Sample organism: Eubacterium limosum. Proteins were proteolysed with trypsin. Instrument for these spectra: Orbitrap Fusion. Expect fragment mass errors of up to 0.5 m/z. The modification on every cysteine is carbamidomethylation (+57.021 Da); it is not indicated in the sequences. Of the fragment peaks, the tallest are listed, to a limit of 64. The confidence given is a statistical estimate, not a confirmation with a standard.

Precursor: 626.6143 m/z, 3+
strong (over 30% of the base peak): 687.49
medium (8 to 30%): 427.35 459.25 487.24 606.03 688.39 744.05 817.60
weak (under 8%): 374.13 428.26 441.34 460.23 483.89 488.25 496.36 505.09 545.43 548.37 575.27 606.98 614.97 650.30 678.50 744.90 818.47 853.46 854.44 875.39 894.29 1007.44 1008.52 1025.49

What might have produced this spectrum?
1. EDFIYDEIPMEPHDK (99%)

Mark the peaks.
{"853.46": "y7+", "427.35": "y7++", "483.89": "y8++", "606.03": "y10++", "687.49": "y11++", "744.05": "y12++", "817.60": "y13++", "545.43": "y13+++", "1025.49": "b8+", "374.13": "b3-H2O+", "487.24": "b4-H2O+", "650.30": "b5-H2O+", "1007.44": "b8-H2O+", "488.25": "b4-H2O+ isotope", "854.44": "y7+ isotope", "1008.52": "b8-H2O+ isotope"}

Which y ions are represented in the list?
y7, y8, y10, y11, y12 and y13.

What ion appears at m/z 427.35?
The peak at m/z 427.35 is the ion y7++, which here means the last 7 residues (PMEPHDK), charge 2+.

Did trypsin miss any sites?
None.

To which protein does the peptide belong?
5-formyltetrahydrofolate cyclo-ligase (B2M23_00235, A0AAC9QR72), residues 158 to 172 (shared; other genes: 2).